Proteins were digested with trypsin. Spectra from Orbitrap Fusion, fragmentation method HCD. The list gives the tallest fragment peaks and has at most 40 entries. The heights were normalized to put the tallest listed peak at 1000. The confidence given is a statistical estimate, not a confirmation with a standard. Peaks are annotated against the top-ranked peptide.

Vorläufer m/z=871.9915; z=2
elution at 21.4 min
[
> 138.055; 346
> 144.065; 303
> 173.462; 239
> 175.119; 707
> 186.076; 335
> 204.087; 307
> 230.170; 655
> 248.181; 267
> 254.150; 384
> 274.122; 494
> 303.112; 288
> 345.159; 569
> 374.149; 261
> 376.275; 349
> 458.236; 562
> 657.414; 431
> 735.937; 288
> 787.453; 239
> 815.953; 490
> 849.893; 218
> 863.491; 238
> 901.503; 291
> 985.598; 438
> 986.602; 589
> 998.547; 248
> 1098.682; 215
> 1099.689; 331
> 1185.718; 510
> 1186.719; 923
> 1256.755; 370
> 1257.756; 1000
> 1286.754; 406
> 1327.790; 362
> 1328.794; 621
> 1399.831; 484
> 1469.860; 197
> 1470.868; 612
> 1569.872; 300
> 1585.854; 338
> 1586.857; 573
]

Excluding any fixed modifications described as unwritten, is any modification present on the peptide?
Reportable modification: yes; carbamidomethylation on C2 and a TMT 6/10/11-plex tag on K11.

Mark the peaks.
175.119 [y1], 230.170 [cleaved tag], 274.122 [b2], 303.112 [C(cam)AA internal], 345.159 [b3], 374.149 [C(cam)AAA internal], 458.236 [y4], 985.598 [y7], 1098.682 [y8], 1185.718 [y9], 1256.755 [y10], 1327.790 [y11], 1469.860 [y13]

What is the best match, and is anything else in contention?
- LC(cam)AAAASILGK(tmt)PADR | 99%